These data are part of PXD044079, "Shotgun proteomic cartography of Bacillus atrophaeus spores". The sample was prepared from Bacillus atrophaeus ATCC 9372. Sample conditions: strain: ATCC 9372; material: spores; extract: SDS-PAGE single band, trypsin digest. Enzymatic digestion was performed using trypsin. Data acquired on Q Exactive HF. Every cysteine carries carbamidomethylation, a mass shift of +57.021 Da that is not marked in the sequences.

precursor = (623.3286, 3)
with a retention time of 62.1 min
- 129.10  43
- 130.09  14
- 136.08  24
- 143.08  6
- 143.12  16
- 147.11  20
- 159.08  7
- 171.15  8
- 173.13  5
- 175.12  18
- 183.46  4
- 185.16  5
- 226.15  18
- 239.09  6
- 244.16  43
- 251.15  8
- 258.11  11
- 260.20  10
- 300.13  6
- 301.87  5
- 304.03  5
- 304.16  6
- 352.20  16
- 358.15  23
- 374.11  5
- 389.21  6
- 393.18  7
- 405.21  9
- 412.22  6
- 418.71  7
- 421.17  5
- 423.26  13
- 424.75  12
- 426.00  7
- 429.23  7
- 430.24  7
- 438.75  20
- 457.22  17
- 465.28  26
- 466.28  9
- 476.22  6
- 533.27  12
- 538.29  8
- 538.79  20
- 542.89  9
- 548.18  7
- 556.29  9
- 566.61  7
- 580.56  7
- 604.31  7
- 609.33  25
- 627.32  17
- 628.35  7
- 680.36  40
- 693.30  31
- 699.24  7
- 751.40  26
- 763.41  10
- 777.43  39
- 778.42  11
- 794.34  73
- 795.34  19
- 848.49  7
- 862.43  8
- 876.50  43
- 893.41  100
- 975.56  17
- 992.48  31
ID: ITHLPTNVVVTCQTER (almost certain)
Elemental formula: C79H134N24O26S
Calculated monoisotopic mass: 1866.9622 Da
Bond coverage: 11 of 15
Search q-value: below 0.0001
Protein match: Peptide chain release factor 2 (prfB, A0ABM5M1M1)
Labelled peaks:
175.12	y1+
304.16	y2+
405.21	y3+
533.27	y4+
693.30	y5+
794.34	y6+
893.41	y7+
992.48	y8+
352.20	b3+
465.28	b4+
777.43	b7+
389.21	b7++
876.50	b8+
438.75	b8++
975.56	b9+
430.24	b8-NH3++
848.49	a8+
251.15	int(HL)
412.22	int(PTNV)
Likely co-fragmented peptide: GYHVVASTGNQAAADYLK, 3+, precursor 622.31. Ions: y1+ 147.11, y2+ 260.20, b3+ 358.15, y3+ 423.26, b4+ 457.22, y4+ 538.29, b5+ 556.29, y5+ 609.33, b6+ 627.32, y6+ 680.36, y7+ 751.40